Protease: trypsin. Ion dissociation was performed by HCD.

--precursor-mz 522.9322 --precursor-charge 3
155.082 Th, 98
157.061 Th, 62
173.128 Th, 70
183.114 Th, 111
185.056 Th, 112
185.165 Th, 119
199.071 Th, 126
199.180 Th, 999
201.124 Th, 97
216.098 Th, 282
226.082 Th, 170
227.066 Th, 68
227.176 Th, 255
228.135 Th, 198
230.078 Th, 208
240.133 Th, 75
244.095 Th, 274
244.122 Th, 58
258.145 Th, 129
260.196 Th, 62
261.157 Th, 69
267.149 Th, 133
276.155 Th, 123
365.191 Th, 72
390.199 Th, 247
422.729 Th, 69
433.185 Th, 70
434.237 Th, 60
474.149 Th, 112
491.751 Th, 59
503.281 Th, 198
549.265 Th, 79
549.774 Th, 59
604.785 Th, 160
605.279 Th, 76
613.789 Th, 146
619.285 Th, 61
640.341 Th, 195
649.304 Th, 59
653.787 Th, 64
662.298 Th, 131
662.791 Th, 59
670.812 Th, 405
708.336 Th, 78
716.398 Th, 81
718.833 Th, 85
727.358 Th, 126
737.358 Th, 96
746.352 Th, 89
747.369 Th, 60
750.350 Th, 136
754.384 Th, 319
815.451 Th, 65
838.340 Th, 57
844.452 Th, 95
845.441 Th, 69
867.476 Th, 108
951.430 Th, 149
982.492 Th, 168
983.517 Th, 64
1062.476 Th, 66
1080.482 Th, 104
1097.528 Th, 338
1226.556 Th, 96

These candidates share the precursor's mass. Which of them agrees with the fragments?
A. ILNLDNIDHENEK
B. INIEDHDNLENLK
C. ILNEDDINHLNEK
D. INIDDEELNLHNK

The answer is C. For the b and y ions, the match counts are 7 for A, 12 for B, 16 for C and 7 for D.

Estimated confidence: firm
Peak labels: 199.180 [a2+], 227.176 [b2+], 228.135 [internal LN], 258.145 [y2-H2O+], 276.155 [y2+], 365.191 [internal INH], 390.199 [y3+], 434.237 [y7++], 474.149 [internal NEDD], 491.751 [y8++], 503.281 [y4+], 549.265 [y9++], 604.785 [y10-H2O++], 605.279 [y10-NH3++], 613.789 [y10++], 640.341 [y5+], 662.298 [y11-NH3++], 670.812 [y11++], 718.833 [y12-NH3++], 727.358 [y12++], 737.358 [y6-NH3+], 754.384 [y6+], 867.476 [y7+], 982.492 [y8+], 1080.482 [y9-NH3+], 1097.528 [y9+], 1226.556 [y10+]